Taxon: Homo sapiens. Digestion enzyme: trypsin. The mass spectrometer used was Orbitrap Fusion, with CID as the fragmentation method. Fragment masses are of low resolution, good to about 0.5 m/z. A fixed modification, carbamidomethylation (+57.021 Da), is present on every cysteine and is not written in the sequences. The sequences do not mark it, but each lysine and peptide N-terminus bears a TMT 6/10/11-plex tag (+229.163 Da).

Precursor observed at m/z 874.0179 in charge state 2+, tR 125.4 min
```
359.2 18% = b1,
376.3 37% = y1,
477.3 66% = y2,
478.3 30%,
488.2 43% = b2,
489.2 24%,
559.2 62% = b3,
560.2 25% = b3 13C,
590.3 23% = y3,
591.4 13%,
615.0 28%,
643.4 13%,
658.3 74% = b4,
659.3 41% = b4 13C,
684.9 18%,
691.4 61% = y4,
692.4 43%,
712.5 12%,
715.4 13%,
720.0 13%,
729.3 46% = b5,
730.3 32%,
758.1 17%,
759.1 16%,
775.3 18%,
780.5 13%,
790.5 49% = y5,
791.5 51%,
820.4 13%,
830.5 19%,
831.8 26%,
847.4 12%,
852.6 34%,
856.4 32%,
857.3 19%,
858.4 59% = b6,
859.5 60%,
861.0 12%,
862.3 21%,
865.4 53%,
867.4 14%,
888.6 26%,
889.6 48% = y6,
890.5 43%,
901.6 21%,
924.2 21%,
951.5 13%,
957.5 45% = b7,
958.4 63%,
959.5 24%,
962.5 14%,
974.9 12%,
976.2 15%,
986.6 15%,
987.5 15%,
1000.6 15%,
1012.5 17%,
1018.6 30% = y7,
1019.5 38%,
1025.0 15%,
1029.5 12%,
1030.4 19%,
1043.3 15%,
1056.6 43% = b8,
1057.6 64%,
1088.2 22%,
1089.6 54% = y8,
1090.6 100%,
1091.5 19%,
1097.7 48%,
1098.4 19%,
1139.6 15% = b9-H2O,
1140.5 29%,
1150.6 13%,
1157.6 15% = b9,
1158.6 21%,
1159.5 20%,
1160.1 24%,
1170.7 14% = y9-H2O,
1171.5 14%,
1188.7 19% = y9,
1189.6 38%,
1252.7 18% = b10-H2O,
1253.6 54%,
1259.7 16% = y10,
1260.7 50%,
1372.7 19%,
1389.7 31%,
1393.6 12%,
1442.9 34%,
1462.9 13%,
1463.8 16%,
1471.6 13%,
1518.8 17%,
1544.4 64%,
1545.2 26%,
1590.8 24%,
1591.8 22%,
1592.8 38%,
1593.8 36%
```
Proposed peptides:
#1 EEAVAEVVTITK	high
Modified residues: only the fixed ones
Chemical formula: C72[13C]8H137N15[15N]2O25
Mass error: +1.8 ppm
Intensity explained: 32%
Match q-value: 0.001
From protein: Neurofilament medium polypeptide (NEFM, P07197)
Location: 740-751
Protein's organism: Homo sapiens
Measured neutral mass: 1746.021 Da
Order not fixed by the main ion series: none